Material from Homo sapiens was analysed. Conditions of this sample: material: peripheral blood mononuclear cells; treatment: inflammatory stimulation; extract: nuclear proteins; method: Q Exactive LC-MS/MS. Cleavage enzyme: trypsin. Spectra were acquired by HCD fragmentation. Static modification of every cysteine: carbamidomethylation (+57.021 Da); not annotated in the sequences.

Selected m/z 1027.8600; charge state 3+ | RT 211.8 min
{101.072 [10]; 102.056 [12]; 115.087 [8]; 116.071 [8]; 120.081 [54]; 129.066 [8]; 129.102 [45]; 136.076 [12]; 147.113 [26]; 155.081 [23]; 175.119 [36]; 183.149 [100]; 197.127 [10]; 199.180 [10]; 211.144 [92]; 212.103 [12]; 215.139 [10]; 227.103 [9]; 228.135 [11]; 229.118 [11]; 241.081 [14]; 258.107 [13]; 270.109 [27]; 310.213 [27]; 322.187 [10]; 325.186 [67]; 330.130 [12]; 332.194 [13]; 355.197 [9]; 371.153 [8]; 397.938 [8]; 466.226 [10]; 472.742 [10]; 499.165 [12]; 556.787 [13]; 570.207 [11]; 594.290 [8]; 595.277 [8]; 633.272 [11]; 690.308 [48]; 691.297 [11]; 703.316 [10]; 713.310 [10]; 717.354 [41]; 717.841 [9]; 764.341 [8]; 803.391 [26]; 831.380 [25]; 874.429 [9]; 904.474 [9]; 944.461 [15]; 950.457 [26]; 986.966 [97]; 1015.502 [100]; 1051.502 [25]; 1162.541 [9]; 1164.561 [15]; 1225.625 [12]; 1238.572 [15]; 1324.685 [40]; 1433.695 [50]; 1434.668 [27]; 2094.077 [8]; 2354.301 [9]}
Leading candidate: KGTAETDQLAPIVPLNPGDLTFLGGEDGQK
Confidence in the match: 99%
Calculated mass: 3080.5666 Da; Error: -2.7 ppm; Order not fixed by the main ion series: K1-D7, P14-N16, P17-L20, G25-D27, G28-Q29
Peak labels: 147.11 y1 | 332.19 y3 | 633.27 y6 | 690.31 y7 | 803.39 y8 | 950.46 y9 | 1051.50 y10 | 1433.70 y14 | 717.35 y14 2+ | 703.32 b7 | 831.38 b8 | 944.46 b9 | 472.74 b9 2+ | 1015.50 b10 | 556.79 b11 2+ | 1225.63 b12 | 1324.69 b13 | 129.10 y1-H2O | 228.14 int(LGG) | 270.11 int(PGD) | 310.21 int(PIV) | 325.19 int(PLN) | 594.29 int(PLNPGD) | 101.07 imm. Q | 102.06 imm. E | 120.08 imm. F